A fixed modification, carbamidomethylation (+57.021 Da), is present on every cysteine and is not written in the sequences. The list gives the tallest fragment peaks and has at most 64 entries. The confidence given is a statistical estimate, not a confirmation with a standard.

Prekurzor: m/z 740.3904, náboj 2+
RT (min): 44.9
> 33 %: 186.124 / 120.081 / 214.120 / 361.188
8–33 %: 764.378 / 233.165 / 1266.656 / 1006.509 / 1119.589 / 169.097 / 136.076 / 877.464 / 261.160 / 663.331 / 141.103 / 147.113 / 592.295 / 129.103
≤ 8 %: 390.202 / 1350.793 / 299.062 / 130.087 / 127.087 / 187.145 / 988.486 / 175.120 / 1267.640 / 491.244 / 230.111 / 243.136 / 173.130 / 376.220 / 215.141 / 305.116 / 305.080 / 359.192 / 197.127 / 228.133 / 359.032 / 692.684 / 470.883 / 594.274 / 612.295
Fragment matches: 147.113 y1 +K, 376.220 y3 +QT, 491.244 y4 +D, 592.295 y5 +T, 663.331 y6 +A, 764.378 y7 +T, 877.464 y8 +I, 1006.509 y9 +E, 1119.589 y10 +I, 1266.656 y11 +F, 214.120 b2 +NV, 361.188 b3 +F, 129.103 y1-H2O, 130.087 y1-NH3, 359.192 y3-NH3, 988.486 y9-H2O, 186.124 a2, 187.145 IT-CO internal, 197.127 IT-H2O internal, 215.141 IT internal, 233.165 FI-CO internal, 243.136 IE internal, 261.160 FI internal, 390.202 FIE internal, 120.081 imm(F)
Peptide matches:
#1 NVFIEITATDQTK (confidence 0.99)
Chemical formula: C65H106N16O23 | Precursor error: +3.1 ppm | Share of listed intensity explained: 81% | Cleavages seen: 10 of 12 | Precursor neutral mass: 1478.766 Da | Stretches of unproven order: N1-V2, Q11-T12

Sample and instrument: Taxonomy: Sordaria macrospora. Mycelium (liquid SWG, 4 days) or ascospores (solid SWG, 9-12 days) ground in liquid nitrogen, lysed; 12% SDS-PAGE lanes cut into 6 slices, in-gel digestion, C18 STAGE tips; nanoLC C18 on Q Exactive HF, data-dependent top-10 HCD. Digestion protease: trypsin. The measurements used Q Exactive HF as the mass spectrometer and HCD for fragmentation.